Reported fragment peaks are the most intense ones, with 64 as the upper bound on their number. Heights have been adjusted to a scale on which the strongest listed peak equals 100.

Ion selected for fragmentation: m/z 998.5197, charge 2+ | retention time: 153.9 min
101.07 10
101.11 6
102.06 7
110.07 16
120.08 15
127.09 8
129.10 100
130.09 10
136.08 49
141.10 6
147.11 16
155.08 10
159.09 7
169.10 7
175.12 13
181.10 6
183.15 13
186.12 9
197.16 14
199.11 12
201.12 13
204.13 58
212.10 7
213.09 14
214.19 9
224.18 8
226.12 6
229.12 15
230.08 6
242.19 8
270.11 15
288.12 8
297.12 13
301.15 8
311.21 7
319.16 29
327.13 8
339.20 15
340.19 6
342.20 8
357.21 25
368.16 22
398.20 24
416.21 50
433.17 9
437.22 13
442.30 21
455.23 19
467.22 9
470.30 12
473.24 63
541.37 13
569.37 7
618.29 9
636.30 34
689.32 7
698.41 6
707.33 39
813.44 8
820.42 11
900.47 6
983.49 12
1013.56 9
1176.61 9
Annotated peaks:
  147.11 y1 +K
  204.13 y2 +G
  319.16 y3 +N(+0.98)
  416.21 y4 +P
  473.24 y5 +G
  636.30 y6 +Y
  707.33 y7 +A
  820.42 y8 +I
  983.49 y9 +Y
  242.19 b2 +KL
  357.21 b3 +D
  470.30 b4 +I
  569.37 b5 +V
  698.41 b6 +E
  813.44 b7 +D
  900.47 b8 +S
  1013.56 b9 +I
  1176.61 b10 +Y
  129.10 y1-18
  130.09 y1-17
  186.12 y2-18
  301.15 y3-18
  398.20 y4-18
  224.18 b2-18
  339.20 b3-18
  101.11 a1
  214.19 a2
  442.30 a4
  541.37 a5
  127.09 int GP-28
  155.08 int GP
  201.12 int SI
  213.09 int PN(+0.98)
  229.12 int LD
  270.11 int GPN(+0.98)
  327.13 int GPN(+0.98)G
  342.20 int LDI
  433.17 int YGPN(+0.98)
  102.06 imm. E
  136.08 imm. Y
Candidate: KLDIVEDSIYIAYGPN(+0.98)GK
Reliability: confident
Chemical formula: C91H142N20O30
Explained intensity: 76%
Order taken from the database: K1-L2

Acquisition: The sample material stems from Homo sapiens. Digestion of the proteins employed trypsin. The technique used to fragment the peptides was HCD.